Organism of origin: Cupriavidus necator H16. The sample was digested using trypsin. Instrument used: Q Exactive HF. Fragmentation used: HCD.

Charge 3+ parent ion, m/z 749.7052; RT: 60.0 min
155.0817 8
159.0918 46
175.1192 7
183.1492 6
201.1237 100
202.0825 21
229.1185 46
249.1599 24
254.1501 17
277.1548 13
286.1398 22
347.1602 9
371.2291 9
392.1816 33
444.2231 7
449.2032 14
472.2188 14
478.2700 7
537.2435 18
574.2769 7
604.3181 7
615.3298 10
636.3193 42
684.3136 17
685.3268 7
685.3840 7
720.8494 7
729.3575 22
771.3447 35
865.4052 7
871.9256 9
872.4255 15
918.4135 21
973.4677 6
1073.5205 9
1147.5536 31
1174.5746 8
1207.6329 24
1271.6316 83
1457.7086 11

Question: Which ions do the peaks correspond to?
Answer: 478.2700 y4, 615.3298 y5, 1271.6316 y11, 636.3193 y11^2+, 1457.7086 y12, 729.3575 y12^2+, 871.9256 y15^2+, 229.1185 b2, 392.1816 b3, 1174.5746 b10, 1207.6329 y11-CH4SO, 604.3181 y11-CH4SO^2+, 720.8494 y12-NH3^2+, 201.1237 a2, 249.1599 internal IY-CO, 277.1548 internal IY, 286.1398 internal LGD, 449.2032 internal YLGD, 472.2188 internal GDIW, 159.0918 W immonium, 872.4255 y15^2+ isotope

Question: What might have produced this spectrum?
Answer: DIYLGDIWPTSEEIHALM[+15.9949]K 99%

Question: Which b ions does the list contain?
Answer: b2, b3 and b10.

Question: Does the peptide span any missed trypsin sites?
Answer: Zero.

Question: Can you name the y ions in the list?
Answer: y4, y5, y11, y12 and y15.